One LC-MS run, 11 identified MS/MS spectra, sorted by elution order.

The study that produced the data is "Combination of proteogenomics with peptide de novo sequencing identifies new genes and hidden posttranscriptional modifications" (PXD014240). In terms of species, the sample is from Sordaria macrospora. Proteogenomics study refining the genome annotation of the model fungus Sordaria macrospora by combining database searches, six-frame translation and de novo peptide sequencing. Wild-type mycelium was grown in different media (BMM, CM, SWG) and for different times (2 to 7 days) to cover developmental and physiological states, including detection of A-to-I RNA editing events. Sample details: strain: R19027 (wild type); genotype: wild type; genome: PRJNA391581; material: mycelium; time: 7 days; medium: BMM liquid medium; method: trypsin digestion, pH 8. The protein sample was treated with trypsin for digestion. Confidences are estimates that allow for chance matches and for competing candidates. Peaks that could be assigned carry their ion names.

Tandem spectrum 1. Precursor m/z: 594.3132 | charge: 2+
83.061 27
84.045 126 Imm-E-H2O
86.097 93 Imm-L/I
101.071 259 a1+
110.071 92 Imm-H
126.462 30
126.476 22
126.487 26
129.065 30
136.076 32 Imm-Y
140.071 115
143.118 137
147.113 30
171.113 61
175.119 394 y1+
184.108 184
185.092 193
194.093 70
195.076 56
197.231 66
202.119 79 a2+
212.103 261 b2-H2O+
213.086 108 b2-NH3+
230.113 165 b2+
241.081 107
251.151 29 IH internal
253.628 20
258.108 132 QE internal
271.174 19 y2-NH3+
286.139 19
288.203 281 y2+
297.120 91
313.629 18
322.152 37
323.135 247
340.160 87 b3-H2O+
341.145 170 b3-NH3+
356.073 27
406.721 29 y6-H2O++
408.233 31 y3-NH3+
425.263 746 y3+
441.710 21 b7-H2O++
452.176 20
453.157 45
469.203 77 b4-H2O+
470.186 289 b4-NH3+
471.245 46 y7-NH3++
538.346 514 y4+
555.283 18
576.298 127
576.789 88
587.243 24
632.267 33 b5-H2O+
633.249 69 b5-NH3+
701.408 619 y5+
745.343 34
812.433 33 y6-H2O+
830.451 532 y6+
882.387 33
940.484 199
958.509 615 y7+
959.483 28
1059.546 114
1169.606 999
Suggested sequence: QTQEYIHIR
Chance of being right: 99%
Not ruled out: nothing close
PTMs: none
Calculated monoisotopic mass: 1186.6095 Da
Precursor neutral mass: 1186.612 Da

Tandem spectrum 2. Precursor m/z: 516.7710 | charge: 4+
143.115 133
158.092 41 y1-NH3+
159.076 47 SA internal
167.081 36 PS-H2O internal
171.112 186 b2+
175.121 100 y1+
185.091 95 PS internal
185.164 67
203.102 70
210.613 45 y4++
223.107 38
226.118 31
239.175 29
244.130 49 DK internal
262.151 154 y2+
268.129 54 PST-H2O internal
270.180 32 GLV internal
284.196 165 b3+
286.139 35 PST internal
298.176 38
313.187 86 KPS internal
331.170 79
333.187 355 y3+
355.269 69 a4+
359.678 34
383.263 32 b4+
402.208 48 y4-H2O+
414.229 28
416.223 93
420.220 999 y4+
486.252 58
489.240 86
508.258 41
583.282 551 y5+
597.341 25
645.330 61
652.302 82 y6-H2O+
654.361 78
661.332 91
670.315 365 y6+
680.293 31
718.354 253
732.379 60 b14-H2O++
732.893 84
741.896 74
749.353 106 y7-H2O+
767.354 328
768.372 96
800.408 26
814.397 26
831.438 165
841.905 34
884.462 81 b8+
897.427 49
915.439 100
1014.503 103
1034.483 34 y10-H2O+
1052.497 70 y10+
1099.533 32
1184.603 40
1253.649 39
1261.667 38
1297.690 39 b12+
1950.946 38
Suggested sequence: LGLVDKEEKPSTPSYSASR
Chance of being right: 99%
Not ruled out: nothing close
PTMs: none
Calculated monoisotopic mass: 2063.0535 Da
Precursor neutral mass: 2063.055 Da

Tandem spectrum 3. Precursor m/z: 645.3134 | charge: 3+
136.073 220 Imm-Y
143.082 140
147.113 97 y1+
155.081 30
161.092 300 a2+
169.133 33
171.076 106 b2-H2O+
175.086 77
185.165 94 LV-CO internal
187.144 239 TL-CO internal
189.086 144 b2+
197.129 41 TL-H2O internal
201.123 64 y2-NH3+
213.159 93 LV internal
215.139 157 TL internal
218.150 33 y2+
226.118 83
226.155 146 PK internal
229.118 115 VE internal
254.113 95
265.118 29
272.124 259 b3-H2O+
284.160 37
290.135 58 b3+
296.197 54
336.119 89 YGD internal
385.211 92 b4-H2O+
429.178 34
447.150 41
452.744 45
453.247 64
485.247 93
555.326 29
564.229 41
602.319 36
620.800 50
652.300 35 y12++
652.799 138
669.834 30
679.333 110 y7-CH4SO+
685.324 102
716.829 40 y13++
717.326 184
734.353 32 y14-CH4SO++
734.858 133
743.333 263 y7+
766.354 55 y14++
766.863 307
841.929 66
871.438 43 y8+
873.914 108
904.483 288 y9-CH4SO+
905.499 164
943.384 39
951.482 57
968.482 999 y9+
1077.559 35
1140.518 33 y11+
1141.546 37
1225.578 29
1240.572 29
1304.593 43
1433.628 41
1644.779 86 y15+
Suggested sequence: TSTLVEYGDPKGYSAM[Oxidation]AK
Chance of being right: 99%
Not ruled out: nothing close
PTMs: oxidation on M16
Calculated monoisotopic mass: 1932.9139 Da
Precursor neutral mass: 1932.918 Da

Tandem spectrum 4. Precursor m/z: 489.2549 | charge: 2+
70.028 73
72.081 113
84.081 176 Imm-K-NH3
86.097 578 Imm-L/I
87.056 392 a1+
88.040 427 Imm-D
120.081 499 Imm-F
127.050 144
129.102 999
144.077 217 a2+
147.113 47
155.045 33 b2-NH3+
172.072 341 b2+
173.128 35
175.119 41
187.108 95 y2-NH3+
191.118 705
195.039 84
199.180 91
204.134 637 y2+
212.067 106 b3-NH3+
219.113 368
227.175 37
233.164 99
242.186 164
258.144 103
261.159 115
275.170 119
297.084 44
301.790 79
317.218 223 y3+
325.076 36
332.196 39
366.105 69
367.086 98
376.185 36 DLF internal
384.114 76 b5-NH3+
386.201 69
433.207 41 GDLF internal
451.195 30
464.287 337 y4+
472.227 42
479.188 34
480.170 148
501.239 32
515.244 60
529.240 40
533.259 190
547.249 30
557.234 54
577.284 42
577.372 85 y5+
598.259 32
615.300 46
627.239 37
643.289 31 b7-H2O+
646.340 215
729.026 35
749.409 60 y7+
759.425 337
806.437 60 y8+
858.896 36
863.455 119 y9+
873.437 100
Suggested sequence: NGGGDLFLKG
Chance of being right: 99%
Not ruled out: nothing close
PTMs: none
Calculated monoisotopic mass: 976.4978 Da
Precursor neutral mass: 976.495 Da

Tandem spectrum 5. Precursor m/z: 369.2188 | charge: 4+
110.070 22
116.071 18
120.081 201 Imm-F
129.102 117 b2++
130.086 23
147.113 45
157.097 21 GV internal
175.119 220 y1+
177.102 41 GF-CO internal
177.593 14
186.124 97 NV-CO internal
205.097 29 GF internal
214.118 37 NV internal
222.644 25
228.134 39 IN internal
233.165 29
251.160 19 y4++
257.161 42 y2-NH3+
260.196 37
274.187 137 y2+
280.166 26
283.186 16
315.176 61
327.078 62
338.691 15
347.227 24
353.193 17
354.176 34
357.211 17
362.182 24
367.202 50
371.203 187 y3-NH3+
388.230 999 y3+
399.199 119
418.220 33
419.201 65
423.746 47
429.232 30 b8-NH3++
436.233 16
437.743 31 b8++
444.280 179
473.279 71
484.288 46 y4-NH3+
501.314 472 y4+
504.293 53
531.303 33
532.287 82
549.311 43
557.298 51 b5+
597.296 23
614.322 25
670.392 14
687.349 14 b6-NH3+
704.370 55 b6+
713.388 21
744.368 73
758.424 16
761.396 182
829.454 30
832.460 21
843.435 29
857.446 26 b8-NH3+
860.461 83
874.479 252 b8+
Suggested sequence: KKDQGFLGVINVR
Chance of being right: 98%
Not ruled out: nothing close
PTMs: none
Calculated monoisotopic mass: 1472.8463 Da
Precursor neutral mass: 1472.846 Da
Apparently also in the isolation window: QLHGIIPSLK (3+), giving y1+ 147.113, y2+ 260.196, y3+ 347.227, b4+ 436.233, y4+ 444.280, b5+ 549.311

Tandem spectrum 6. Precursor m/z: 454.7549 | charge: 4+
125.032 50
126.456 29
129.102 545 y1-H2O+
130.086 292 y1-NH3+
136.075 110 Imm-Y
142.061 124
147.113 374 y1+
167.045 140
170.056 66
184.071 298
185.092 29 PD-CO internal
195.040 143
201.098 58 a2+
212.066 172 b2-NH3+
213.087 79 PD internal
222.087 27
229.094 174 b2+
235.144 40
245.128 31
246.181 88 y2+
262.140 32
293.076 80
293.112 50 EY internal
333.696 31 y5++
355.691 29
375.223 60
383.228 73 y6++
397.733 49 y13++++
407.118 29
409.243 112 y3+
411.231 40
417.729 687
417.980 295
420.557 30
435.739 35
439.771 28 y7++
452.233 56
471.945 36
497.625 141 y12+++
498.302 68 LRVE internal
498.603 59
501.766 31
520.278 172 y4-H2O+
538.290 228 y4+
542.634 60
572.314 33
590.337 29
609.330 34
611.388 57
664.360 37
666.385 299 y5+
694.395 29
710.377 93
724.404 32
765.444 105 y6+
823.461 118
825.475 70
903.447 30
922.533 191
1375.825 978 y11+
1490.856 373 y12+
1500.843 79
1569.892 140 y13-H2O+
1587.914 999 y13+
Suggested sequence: NNPDLRVELVKEYVK
Chance of being right: 99%
Not ruled out: nothing close
PTMs: none
Calculated monoisotopic mass: 1814.9890 Da
Precursor neutral mass: 1814.990 Da

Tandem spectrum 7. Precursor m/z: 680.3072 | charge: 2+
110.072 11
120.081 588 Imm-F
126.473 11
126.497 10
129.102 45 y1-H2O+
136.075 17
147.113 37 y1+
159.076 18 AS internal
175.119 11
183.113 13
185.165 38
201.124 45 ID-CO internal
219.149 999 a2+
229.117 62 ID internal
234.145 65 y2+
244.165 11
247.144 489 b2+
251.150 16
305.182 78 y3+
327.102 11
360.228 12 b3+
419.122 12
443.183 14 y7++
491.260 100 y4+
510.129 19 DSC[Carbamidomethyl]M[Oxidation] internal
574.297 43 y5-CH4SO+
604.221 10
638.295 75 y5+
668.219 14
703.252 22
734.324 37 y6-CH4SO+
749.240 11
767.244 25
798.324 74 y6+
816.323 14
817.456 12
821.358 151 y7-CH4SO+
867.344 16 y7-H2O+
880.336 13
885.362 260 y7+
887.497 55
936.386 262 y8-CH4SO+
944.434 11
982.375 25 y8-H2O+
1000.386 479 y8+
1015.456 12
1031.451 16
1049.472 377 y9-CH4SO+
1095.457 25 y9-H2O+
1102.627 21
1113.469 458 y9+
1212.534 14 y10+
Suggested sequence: FVIDSC[Carbamidomethyl]M[Oxidation]WASK
Chance of being right: 99%
Not ruled out: nothing close
PTMs: carbamidomethylation on C6 and oxidation on M7
Calculated monoisotopic mass: 1358.5999 Da
Precursor neutral mass: 1358.600 Da

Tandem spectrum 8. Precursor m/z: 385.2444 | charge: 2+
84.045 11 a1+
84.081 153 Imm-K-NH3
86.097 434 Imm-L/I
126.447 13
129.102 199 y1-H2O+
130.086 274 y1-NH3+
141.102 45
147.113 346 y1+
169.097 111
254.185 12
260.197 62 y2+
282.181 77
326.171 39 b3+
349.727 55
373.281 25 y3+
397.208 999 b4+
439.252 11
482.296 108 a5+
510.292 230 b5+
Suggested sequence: [Gln->pyro-Glu]-QLTALLK
Chance of being right: 95%
Not ruled out: nothing close
PTMs: cyclisation to pyroglutamate on the N-terminus
Calculated monoisotopic mass: 768.4745 Da
Precursor neutral mass: 768.474 Da

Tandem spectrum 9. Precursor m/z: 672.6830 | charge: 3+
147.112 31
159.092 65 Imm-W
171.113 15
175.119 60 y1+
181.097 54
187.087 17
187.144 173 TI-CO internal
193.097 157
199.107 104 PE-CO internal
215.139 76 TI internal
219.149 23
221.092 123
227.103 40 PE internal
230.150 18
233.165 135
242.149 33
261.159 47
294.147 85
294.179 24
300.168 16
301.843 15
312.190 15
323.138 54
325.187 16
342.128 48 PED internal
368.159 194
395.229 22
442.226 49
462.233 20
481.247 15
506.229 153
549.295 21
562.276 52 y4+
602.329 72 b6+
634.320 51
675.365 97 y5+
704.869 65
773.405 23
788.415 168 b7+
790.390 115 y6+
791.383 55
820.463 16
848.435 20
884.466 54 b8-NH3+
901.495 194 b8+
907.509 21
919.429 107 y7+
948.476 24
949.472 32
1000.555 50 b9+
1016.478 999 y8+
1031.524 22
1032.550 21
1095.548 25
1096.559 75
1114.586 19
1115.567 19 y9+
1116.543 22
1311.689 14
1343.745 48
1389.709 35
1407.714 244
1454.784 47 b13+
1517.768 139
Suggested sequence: KMGATIWLVPEDIC[Carbamidomethyl]QVR
Chance of being right: 99%
Not ruled out: nothing close
PTMs: carbamidomethylation on C14
Calculated monoisotopic mass: 2015.0332 Da
Precursor neutral mass: 2015.027 Da
Apparently also in the isolation window: GYFIQPTIFTNVKPDM[Oxidation]K (3+), giving y1+ 147.112, b2+ 221.092, y2+ 294.147, b3+ 368.159, b4+ 481.247, y4+ 506.229, y5+ 634.320, y8+ 948.476, y9+ 1095.548

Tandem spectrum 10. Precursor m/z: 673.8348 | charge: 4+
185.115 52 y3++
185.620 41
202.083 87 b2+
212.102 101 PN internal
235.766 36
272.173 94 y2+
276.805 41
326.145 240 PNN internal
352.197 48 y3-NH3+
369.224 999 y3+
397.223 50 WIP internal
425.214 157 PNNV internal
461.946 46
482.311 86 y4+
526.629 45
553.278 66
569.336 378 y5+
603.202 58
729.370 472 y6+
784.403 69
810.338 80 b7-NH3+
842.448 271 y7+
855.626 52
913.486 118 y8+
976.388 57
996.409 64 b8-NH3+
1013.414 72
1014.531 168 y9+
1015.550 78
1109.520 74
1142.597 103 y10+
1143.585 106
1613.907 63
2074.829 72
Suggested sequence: NSSYFVEWIPNNVQTALC[Carbamidomethyl]SIPPR
Chance of being right: 90%
Not ruled out: nothing close
PTMs: carbamidomethylation on C18
Calculated monoisotopic mass: 2691.3115 Da
Precursor neutral mass: 2691.310 Da

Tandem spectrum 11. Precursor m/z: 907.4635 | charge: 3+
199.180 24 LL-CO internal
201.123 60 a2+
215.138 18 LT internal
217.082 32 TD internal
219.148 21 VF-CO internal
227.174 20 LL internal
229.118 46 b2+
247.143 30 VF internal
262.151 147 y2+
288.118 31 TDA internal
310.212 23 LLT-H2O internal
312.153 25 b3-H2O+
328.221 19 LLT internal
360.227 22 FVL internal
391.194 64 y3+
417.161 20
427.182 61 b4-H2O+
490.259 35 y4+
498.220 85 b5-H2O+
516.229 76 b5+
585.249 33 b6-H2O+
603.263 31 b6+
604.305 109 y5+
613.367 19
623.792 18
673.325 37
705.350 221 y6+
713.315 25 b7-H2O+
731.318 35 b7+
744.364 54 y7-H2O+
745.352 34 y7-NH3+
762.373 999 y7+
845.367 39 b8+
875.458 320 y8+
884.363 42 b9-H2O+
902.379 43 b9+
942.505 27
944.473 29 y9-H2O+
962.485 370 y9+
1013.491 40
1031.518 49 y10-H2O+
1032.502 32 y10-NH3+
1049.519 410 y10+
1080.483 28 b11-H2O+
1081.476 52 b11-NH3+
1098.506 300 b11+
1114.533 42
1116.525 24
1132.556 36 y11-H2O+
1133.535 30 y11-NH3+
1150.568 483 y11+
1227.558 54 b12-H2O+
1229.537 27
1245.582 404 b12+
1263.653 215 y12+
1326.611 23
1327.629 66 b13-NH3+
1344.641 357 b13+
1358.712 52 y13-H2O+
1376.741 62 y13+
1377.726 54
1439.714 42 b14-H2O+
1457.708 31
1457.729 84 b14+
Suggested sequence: EVTDASQNGPVFVLLTSSLGTNVESR
Chance of being right: 99%
Not ruled out: nothing close
PTMs: none
Calculated monoisotopic mass: 2719.3665 Da
Precursor neutral mass: 2719.369 Da